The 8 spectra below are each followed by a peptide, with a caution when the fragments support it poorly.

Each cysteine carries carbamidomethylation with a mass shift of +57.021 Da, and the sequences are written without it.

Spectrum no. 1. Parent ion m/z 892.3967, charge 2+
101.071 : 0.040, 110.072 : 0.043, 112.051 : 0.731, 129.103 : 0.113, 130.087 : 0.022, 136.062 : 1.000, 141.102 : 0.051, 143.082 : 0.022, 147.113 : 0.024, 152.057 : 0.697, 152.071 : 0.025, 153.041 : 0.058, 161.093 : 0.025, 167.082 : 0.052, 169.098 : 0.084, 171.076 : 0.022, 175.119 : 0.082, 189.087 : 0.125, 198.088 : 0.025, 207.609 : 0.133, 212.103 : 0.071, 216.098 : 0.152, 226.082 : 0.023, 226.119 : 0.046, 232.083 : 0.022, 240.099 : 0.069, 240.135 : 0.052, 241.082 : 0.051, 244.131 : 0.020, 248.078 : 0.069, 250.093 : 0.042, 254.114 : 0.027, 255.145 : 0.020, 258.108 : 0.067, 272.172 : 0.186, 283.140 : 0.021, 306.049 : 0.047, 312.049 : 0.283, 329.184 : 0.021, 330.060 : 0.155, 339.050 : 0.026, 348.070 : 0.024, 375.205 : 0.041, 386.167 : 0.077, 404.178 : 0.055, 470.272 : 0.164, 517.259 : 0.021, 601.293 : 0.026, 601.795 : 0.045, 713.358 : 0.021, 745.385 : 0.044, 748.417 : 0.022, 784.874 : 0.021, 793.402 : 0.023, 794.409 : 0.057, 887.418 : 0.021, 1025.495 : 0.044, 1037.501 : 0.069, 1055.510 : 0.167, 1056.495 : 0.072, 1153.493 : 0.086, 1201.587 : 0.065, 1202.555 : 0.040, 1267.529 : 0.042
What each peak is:
* 175.12 = y(1)
* 272.17 = y(2)
* 470.27 = y(4)
* 1153.49 = y(11)
* 1267.53 = y(12)
* 189.09 = b(2)
* 404.18 = b(4)
* 517.26 = b(5)
* 255.15 = y(2)-NH3
* 713.36 = y(7)-H3PO4
* 887.42 = y(9)-H3PO4
* 1055.51 = y(11)-H3PO4
* 171.08 = b(2)-H2O
* 258.11 = b(3)-H2O
* 386.17 = b(4)-H2O
* 161.09 = a(2)
* 101.07 = Q immonium
What it could be:
1. STSQLNPASSSSS[+79.9663]PTPR | 0.60
2. STSQLNPASSS[+79.9663]SSPTPR | 0.15
3. STSQLNPASSSS[+79.9663]SPTPR | 0.10
4. STSQLNPASS[+79.9663]SSSPTPR | 0.05

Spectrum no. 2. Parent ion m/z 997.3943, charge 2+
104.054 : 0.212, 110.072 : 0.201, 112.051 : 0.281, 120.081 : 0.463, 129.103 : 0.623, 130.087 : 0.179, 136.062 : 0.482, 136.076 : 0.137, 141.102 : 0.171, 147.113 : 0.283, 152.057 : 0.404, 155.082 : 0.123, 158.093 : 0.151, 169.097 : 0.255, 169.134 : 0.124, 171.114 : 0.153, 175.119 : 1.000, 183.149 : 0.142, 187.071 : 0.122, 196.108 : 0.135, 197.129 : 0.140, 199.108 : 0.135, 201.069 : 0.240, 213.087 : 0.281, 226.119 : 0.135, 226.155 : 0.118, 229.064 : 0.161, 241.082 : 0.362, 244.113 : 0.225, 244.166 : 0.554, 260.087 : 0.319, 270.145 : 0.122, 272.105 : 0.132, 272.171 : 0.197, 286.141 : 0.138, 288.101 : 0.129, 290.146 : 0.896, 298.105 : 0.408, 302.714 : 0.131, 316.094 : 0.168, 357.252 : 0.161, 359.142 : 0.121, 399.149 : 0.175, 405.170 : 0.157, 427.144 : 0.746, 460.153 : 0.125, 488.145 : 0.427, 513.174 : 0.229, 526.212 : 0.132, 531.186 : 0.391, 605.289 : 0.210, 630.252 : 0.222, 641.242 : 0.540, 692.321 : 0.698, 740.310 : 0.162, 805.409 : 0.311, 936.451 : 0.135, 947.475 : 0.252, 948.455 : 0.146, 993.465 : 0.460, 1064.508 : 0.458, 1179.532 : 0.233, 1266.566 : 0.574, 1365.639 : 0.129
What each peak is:
* 175.12 = y(1)
* 290.15 = y(2)
* 405.17 = y(3)
* 605.29 = y(5)
* 692.32 = y(6)
* 805.41 = y(7)
* 936.45 = y(8)
* 993.47 = y(9)
* 1064.51 = y(10)
* 1179.53 = y(11)
* 1266.57 = y(12)
* 1365.64 = y(13)
* 158.09 = y(1)-NH3
* 272.11 = b(3)-H2O
* 359.14 = b(4)-H3PO4
* 531.19 = b(6)-H3PO4
* 630.25 = b(7)-H3PO4
* 104.05 = M immonium
What it could be:
1. ASMS[+79.9663]GDVSDAGMISSLDDR | 0.70
2. AS[+79.9663]MSGDVSDAGMISSLDDR | 0.30

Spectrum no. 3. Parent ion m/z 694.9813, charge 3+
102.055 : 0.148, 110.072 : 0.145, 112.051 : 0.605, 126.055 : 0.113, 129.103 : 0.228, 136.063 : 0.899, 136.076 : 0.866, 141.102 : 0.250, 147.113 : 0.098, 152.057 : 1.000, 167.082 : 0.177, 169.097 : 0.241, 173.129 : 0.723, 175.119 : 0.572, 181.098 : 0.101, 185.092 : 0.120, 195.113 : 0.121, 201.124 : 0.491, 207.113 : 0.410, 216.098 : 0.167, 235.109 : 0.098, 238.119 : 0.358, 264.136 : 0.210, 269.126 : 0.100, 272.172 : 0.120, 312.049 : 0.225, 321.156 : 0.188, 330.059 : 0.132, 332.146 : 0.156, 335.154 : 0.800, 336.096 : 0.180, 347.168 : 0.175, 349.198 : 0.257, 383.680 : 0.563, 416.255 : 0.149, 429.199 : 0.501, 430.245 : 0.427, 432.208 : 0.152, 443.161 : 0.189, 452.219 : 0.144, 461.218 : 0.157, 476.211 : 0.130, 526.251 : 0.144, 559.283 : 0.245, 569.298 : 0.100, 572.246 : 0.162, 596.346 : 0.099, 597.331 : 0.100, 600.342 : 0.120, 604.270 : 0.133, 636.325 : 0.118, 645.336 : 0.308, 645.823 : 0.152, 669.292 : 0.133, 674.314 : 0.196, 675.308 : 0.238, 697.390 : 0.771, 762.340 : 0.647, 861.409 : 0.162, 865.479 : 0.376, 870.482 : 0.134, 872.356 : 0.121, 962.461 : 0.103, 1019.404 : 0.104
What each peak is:
* 175.12 = y(1)
* 347.17 = y(3)
* 476.21 = y(4)
* 604.27 = y(5)
* 675.31 = y(6)
* 762.34 = y(7)
* 861.41 = y(8)
* 962.46 = y(9)
* 201.12 = b(2)
* 173.13 = a(2)
* 102.06 = E immonium
What it could be:
1. SLVNT[+79.9663]PGTPSSTVSAQEGDR | 0.45
2. SLVNTPGT[+79.9663]PSSTVSAQEGDR | 0.25
3. SLVNTPGTPS[+79.9663]STVSAQEGDR | 0.10
4. SLVNTPGTPSS[+79.9663]TVSAQEGDR | 0.05

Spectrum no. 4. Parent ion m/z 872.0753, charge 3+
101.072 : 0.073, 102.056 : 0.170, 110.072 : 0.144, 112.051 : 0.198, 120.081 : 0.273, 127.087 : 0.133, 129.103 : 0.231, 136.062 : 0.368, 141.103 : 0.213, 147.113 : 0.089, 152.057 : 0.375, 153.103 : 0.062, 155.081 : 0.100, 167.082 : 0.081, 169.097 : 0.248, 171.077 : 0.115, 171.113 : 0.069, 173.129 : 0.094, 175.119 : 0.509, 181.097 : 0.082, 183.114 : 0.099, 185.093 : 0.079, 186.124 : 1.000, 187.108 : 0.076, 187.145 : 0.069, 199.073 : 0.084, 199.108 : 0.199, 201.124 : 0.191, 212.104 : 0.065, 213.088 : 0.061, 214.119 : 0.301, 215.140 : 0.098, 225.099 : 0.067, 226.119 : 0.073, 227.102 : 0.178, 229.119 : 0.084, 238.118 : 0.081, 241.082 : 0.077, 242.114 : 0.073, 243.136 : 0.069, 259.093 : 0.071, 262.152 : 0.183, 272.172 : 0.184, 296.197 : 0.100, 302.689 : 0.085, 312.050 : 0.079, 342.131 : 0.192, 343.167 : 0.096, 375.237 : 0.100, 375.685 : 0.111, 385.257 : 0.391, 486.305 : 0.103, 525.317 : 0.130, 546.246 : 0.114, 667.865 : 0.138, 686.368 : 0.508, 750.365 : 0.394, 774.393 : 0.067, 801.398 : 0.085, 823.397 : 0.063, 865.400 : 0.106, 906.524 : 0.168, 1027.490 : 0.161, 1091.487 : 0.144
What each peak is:
* 175.12 = y(1)
* 385.26 = y(3)
* 486.31 = y(4)
* 201.12 = b(2)
* 183.11 = b(2)-H2O
* 296.20 = b(3)-H2O
* 173.13 = a(2)
* 102.06 = E immonium
What it could be:
1. VTIEESASSAVNGGS[+79.9663]PTNSM[+15.9949]LTPIR | 0.20
2. VTIEESASSAVNGGSPTNS[+79.9663]M[+15.9949]LTPIR | 0.20
3. VTIEESASSAVNGGSPTNSM[+15.9949]LT[+79.9663]PIR | 0.05

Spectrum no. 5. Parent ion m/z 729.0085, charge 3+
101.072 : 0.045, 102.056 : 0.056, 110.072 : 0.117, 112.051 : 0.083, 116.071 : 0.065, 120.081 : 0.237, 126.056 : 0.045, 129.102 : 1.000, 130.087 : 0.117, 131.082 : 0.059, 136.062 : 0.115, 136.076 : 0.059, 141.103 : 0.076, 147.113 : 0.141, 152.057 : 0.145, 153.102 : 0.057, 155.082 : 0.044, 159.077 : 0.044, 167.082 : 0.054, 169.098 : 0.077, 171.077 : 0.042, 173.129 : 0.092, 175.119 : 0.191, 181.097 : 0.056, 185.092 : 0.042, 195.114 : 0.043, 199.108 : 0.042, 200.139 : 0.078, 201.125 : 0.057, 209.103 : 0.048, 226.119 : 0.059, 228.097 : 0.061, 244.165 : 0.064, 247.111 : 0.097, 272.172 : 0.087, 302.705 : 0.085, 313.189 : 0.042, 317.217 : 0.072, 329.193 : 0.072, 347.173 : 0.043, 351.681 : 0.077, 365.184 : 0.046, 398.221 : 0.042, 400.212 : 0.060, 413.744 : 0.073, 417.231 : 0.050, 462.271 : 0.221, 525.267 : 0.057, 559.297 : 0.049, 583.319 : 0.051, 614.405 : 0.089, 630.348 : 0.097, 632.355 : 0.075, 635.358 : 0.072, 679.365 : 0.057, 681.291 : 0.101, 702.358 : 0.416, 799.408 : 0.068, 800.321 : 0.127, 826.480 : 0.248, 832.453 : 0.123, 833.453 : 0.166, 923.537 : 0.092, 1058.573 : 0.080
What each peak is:
* 147.11 = y(1)
* 244.17 = y(2)
* 614.41 = y(5)
* 826.48 = y(7)
* 413.74 = y(7)²⁺
* 923.54 = y(8)
* 462.27 = y(8)²⁺
* 129.10 = y(1)-H2O
* 130.09 = y(1)-NH3
* 702.36 = b(6)-H3PO4
* 351.68 = b(6)-H3PO4²⁺
* 799.41 = b(7)-H3PO4
* 400.21 = b(7)-H3PO4²⁺
* 583.32 = int. PDITR
* 120.08 = F immonium
What it could be:
1. S[+79.9663]FTRLDPPST[+79.9663]PPDITRPK | 0.45
2. S[+79.9663]FTRLDPPS[+79.9663]TPPDITRPK | 0.20
3. SFT[+79.9663]RLDPPST[+79.9663]PPDITRPK | 0.15
4. SFT[+79.9663]RLDPPS[+79.9663]TPPDITRPK | 0.05

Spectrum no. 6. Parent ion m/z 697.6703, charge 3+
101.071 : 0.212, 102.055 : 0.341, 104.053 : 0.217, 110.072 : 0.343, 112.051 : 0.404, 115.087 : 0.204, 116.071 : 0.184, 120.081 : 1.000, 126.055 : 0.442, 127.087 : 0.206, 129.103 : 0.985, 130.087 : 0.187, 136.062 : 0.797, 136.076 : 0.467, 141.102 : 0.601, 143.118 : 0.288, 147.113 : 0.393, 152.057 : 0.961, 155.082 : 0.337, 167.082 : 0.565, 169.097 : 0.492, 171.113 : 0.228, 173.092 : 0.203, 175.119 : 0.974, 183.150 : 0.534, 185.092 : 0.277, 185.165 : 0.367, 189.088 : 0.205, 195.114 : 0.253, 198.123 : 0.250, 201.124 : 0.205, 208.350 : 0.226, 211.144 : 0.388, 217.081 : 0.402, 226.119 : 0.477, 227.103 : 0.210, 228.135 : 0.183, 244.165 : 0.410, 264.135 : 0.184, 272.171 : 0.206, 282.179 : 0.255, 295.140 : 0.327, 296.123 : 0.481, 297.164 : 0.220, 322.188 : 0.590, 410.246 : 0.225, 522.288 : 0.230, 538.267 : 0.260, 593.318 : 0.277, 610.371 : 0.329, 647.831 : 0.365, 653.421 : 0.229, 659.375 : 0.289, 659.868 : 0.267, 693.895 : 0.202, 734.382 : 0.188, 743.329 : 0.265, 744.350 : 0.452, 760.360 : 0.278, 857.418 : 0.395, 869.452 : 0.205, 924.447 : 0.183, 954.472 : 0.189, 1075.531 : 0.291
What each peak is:
* 175.12 = y(1)
* 272.17 = y(2)
* 593.32 = y(5)
* 297.16 = y(5)²⁺
* 1075.53 = y(9)
* 538.27 = y(9)²⁺
* 734.38 = b(7)-H3PO4
* 201.12 = a(2)
* 101.07 = Q immonium
* 102.06 = E immonium
* 110.07 = H immonium
What it could be:
1. LDS[+79.9663]PEIPIAPQQEPHSPR | 0.90

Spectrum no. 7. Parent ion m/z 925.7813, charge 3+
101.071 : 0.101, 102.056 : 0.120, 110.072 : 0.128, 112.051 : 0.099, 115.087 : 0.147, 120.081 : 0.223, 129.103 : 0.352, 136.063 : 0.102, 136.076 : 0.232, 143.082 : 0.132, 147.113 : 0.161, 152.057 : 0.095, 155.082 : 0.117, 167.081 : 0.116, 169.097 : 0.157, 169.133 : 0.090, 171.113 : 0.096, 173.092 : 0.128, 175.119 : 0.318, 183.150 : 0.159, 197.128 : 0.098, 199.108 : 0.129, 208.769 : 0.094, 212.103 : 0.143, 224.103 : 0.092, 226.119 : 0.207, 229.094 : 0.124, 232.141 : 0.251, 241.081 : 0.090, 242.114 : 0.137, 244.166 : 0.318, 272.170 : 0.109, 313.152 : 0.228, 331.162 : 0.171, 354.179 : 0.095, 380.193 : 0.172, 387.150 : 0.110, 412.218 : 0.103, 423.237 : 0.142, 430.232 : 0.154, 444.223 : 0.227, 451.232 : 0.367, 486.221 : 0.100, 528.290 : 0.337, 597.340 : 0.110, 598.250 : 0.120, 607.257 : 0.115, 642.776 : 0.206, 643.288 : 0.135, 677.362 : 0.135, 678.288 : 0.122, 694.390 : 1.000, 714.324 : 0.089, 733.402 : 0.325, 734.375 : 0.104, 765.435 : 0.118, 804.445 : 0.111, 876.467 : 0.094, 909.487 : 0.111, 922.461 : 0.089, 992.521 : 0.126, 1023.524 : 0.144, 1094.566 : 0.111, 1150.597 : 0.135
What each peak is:
* 147.11 = y(1)
* 244.17 = y(2)
* 597.34 = y(6)
* 694.39 = y(7)
* 765.44 = y(8)
* 909.49 = y(10)
* 1023.52 = y(11)
* 1094.57 = y(12)
* 173.09 = b(2)
* 331.16 = b(4)
* 430.23 = b(5)
* 129.10 = y(1)-H2O
* 677.36 = y(7)-NH3
* 155.08 = b(2)-H2O
* 242.11 = b(3)-H2O
* 313.15 = b(4)-H2O
* 412.22 = b(5)-H2O
* 354.18 = int. PANA
* 380.19 = int. PPAN
* 451.23 = int. PPANA
What it could be:
1. ATSAVSGTS[+79.9663]GNTVAAAIAAANGSAPPANAPK | 0.35
2. ATSAVSGT[+79.9663]SGNTVAAAIAAANGSAPPANAPK | 0.25
3. ATSAVSGTSGNT[+79.9663]VAAAIAAANGSAPPANAPK | 0.20
4. ATSAVS[+79.9663]GTSGNTVAAAIAAANGSAPPANAPK | 0.10

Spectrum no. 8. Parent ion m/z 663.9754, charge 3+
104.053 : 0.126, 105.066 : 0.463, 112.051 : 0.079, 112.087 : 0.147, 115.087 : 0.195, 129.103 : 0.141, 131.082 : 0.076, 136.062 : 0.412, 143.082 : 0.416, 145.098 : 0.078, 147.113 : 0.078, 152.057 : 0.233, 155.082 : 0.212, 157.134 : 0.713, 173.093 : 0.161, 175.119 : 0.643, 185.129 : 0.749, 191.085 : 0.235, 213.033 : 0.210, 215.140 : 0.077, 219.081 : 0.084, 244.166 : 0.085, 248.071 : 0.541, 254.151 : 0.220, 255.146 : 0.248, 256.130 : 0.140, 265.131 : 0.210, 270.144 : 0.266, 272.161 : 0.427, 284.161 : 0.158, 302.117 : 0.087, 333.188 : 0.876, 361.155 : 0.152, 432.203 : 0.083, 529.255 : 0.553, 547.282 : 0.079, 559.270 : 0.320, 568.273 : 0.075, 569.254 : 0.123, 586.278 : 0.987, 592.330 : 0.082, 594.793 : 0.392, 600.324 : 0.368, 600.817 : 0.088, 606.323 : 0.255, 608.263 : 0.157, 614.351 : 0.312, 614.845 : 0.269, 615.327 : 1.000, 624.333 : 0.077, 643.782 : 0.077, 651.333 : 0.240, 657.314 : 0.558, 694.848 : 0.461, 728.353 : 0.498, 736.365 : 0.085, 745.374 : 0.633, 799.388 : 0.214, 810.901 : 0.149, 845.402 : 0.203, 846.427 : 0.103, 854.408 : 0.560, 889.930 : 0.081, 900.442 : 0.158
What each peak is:
* 175.12 = y(1)
* 333.19 = y(3)
* 547.28 = y(5)
* 608.26 = y(12)²⁺
* 643.78 = y(13)²⁺
* 185.13 = b(2)
* 272.16 = b(3)
* 559.27 = y(12)-H3PO4²⁺
* 594.79 = y(13)-H3PO4²⁺
* 651.33 = y(14)-H3PO4²⁺
* 694.85 = y(15)-H3PO4²⁺
* 745.37 = y(16)-H3PO4²⁺
* 810.90 = y(17)-H3PO4²⁺
* 854.41 = y(18)-H3PO4²⁺
* 889.93 = y(19)-H3PO4²⁺
* 254.15 = b(3)-H2O
* 157.13 = a(2)
* 244.17 = a(3)
* 104.05 = M immonium
* 112.09 = R-NH3 immonium
What it could be:
1. LASMTSLAGS[+79.9663]GSRGSVDSAR | 0.35
2. LASMTSLAGSGSRGS[+79.9663]VDSAR | 0.35
3. LASMTSLAGSGS[+79.9663]RGSVDSAR | 0.30

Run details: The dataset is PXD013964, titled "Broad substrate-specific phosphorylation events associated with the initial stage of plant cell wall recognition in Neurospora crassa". The sample analysed here came from Neurospora crassa. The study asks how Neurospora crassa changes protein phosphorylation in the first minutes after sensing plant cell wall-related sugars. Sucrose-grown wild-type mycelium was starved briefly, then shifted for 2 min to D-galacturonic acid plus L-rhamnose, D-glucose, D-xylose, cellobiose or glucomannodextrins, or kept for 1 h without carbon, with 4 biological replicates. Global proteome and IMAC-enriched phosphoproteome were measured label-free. Peptides were produced with trypsin as the protease. Data acquired on Q Exactive.